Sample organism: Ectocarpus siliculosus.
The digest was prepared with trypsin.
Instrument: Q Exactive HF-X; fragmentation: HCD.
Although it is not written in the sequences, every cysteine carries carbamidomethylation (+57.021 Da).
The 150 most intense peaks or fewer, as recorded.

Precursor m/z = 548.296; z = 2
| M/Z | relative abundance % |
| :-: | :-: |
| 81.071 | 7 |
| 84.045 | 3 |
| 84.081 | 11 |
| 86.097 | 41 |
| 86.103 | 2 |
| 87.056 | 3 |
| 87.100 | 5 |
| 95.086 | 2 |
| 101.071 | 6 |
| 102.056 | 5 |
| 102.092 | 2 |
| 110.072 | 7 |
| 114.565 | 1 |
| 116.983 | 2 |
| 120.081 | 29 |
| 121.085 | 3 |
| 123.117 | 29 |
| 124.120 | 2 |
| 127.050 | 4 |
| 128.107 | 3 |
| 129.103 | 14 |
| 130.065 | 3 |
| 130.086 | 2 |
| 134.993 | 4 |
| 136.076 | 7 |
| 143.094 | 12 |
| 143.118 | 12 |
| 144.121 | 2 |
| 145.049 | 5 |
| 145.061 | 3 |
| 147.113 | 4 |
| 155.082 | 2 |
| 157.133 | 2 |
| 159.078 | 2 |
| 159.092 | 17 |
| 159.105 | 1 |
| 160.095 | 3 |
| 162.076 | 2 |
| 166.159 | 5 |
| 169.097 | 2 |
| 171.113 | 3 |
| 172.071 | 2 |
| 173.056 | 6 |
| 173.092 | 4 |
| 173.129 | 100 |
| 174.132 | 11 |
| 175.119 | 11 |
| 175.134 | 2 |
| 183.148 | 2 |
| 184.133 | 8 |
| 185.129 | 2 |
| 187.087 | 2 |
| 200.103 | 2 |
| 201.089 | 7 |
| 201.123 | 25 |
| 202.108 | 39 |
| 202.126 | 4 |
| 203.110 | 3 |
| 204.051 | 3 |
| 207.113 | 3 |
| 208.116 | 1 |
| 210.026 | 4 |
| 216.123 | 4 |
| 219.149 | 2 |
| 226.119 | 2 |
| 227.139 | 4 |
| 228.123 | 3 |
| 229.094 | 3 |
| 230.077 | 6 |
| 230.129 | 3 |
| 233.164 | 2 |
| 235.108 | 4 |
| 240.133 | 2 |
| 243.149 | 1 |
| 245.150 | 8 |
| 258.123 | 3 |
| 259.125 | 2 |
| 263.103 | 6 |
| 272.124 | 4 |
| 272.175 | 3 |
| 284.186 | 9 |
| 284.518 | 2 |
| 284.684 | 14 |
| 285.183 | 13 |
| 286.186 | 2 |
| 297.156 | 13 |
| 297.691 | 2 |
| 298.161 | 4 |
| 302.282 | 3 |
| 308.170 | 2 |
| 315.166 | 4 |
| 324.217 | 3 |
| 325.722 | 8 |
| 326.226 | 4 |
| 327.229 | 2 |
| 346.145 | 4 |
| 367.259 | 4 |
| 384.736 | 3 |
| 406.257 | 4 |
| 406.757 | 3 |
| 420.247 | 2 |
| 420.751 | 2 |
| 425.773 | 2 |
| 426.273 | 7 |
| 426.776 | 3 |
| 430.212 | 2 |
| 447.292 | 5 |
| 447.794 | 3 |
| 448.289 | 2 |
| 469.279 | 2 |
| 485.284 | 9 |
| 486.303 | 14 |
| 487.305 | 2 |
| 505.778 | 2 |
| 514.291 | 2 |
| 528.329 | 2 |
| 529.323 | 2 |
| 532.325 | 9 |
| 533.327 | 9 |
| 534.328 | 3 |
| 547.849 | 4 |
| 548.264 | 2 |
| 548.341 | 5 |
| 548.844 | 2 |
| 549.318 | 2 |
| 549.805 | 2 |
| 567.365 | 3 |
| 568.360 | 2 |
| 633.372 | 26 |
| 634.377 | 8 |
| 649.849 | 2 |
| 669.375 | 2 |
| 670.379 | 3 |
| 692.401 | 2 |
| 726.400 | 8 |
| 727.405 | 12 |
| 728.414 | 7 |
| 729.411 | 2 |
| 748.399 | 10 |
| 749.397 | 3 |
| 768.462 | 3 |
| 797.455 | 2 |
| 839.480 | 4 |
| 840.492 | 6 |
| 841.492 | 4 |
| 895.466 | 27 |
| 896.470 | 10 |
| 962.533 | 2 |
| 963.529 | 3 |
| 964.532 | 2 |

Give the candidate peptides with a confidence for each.
- TVFDFPTLR	0.99

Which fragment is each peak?
| m/z | ion |
|---|---|
| 86.097 | imm. L/I |
| 87.100 | imm. L/I 13C |
| 120.081 | imm. F |
| 121.085 | imm. F 13C |
| 173.129 | a2 |
| 174.132 | a2 13C |
| 175.119 | y1 |
| 175.134 | a2 13C2 |
| 201.123 | b2 |
| 202.126 | b2 13C |
| 469.279 | y4-NH3 |
| 486.303 | y4 |
| 487.305 | y4 13C |
| 633.372 | y5 |
| 634.377 | y5 13C |
| 748.399 | y6 |
| 749.397 | y6 13C |
| 895.466 | y7 |
| 896.470 | y7 13C |

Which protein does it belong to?
phosphoglucomutase (alpha-D-glucose-1,6-bisphosphate-dependent) (Esi_0002_0317, D7FQE9), residues 225 to 233.